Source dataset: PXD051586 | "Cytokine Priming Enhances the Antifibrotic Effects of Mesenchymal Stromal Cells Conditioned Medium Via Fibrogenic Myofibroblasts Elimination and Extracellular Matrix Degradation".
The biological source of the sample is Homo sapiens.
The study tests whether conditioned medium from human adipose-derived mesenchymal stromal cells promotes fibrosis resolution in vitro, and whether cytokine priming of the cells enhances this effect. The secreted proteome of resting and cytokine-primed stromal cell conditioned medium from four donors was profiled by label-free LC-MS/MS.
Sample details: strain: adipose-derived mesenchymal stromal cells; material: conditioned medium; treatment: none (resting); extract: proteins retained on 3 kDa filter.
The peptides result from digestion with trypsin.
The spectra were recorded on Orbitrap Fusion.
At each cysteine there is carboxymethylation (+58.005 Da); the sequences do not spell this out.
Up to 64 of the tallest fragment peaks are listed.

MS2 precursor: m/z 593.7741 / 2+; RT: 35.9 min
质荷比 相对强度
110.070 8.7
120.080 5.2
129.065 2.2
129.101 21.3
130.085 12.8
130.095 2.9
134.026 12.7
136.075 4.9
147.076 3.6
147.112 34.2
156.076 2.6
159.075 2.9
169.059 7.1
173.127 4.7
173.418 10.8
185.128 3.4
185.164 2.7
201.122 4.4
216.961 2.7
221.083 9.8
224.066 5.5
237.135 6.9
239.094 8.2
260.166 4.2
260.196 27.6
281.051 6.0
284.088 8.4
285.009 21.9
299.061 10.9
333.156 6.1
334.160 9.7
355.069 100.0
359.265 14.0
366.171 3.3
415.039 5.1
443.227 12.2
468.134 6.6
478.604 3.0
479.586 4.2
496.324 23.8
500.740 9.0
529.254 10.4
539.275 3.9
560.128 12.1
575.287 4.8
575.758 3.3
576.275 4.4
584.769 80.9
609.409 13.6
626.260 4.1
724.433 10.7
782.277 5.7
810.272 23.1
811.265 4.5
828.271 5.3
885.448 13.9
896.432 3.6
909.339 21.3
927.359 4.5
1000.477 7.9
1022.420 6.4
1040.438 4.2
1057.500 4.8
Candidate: EGDCDIHVLK
Certainty: secure
Monoisotopic mass: 1185.5336 Da
Precursor error: +0.0 ppm
Share of listed intensity explained: 58%
Bonds covered: 9 of 9
Source protein: Alpha-2-HS-glycoprotein (AHSG, P12763)
Protein positions: 111-120
Observed mass: 1185.534 Da
Annotated peaks: 110.070: imm(H), 129.101: y1-H2O, 130.085: y1-NH3, 147.112: y1, 159.075: a2, 169.059: b2-H2O, 237.135: internal HV, 260.196: y2, 284.088: b3-H2O, 359.265: y3, 443.227: y7++, 496.324: y4, 500.740: y8++, 529.254: y9++, 560.128: b5-H2O, 584.769: precursor-H2O++, 609.409: y5, 724.433: y6, 810.272: b7-H2O, 828.271: b7, 885.448: y7, 909.339: b8-H2O, 927.359: b8, 1000.477: y8, 1022.420: b9-H2O, 1040.438: b9, 1057.500: y9